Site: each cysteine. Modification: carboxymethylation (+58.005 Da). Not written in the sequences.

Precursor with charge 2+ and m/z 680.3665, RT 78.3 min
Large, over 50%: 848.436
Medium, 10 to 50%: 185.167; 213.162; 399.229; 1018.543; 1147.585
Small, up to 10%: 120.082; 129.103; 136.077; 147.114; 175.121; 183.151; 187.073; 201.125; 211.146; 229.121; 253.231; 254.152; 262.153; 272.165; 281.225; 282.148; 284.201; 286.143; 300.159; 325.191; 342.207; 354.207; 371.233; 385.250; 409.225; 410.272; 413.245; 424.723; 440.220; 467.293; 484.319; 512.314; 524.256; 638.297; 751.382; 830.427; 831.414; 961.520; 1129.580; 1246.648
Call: IVEGLPINDFSR, 99%
Modified residues: none; Formula: C61H98N16O19; Calculated monoisotopic mass: 1358.7194 Da; Mass error: -0.7 ppm; Backbone bonds with an ion: 11 of 11; Order not fixed by the main ion series: none
Annotation: y7 848.44; y10 1147.59; a2 185.17; y9 1018.54; b2 213.16; b4 399.23; y3 409.23; internal EGL 300.16; y7(2+) 424.72; y5 638.30; a4 371.23; internal VEG 286.14; a5 484.32; y10-H2O 1129.58; y7-NH3 831.41; y6 751.38; y1 175.12; internal EG 187.07; y8 961.52; internal LP-CO 183.15; internal VE 229.12; imm(F) 120.08; internal PIND 440.22; b3 342.21; y7-H2O 830.43; y11 1246.65; internal VE-CO 201.13; y4 524.26; b5 512.31; internal PIN 325.19; internal LP 211.15; internal EGL-H2O 282.15; y2 262.15

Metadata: The sample is from Sus scrofa. Sample conditions: material: small intestinal submucosa; treatment: decellularized (commercial). Peptides were produced with trypsin as the protease. Run on Orbitrap Fusion.